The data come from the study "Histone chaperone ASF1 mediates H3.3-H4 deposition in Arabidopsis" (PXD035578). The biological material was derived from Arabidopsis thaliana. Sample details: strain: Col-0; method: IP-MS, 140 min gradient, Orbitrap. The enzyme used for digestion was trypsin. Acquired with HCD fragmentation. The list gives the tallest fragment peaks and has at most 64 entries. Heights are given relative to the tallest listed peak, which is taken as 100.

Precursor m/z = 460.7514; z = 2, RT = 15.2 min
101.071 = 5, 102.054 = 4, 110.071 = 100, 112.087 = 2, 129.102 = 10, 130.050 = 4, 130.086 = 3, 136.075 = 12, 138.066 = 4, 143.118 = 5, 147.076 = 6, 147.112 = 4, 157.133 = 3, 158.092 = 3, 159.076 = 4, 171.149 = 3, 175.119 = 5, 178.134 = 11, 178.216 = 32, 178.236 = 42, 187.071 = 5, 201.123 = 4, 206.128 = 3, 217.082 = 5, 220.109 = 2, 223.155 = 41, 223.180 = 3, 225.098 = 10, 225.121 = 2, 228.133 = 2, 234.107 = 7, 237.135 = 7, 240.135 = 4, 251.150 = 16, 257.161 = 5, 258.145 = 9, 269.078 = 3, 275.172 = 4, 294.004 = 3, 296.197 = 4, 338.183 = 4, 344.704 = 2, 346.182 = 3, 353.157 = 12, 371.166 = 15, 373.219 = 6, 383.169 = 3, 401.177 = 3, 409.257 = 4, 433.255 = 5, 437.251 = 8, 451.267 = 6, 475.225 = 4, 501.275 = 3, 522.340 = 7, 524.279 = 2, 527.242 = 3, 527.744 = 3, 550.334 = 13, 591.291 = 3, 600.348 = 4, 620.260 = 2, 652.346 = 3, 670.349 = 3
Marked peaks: y1 (147.076), y2 (234.107), y3 (371.166), y6 (670.349), b2 (251.150), b3 (338.183), b4 (451.267), b5 (550.334), y1-NH3 (130.050), y2-NH3 (217.082), y3-H2O (353.157), y6-H2O (652.346), b4-H2O (433.255), a2 (223.155), a5 (522.340), int(IS) (201.123), int(HS) (225.098), int(VH) (237.135), int(SLVH) (437.251), immonium Q (101.071), immonium H (110.071)
Leading candidate: HISLVHSQ (confident)
Chemical formula: C40H65N13O12
Monoisotopic mass: 919.4876 Da
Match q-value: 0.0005
Cleavage: one end was not made by the enzyme
Stretches of unproven order: H1-I2